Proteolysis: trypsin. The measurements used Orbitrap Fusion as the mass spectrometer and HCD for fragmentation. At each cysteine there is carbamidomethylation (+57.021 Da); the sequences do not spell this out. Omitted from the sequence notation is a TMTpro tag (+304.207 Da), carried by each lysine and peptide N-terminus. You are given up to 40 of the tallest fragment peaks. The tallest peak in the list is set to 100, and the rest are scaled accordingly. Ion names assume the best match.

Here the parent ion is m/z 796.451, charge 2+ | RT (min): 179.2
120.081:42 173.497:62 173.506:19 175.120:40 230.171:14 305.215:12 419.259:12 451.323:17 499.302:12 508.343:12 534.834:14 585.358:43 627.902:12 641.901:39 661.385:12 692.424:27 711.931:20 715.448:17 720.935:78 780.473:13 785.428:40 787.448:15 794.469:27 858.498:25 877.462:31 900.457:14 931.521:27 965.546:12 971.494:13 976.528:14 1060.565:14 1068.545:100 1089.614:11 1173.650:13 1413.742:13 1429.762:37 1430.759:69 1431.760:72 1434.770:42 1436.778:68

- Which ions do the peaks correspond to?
  175.120	y1
715.448	y6
931.521	y8
1060.565	y9
1173.650	y10
419.259	b1
661.385	b3
877.462	b5
976.528	b6
1089.614	b7
787.448	parent-H2O++
305.215	cleaved tag

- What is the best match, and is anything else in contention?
  NLESEVLSLQR (0.99)

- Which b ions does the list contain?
  b1, b3, b5, b6 and b7.

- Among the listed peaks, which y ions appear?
  y1, y6, y8, y9 and y10.

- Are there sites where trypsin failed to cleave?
  No site was missed.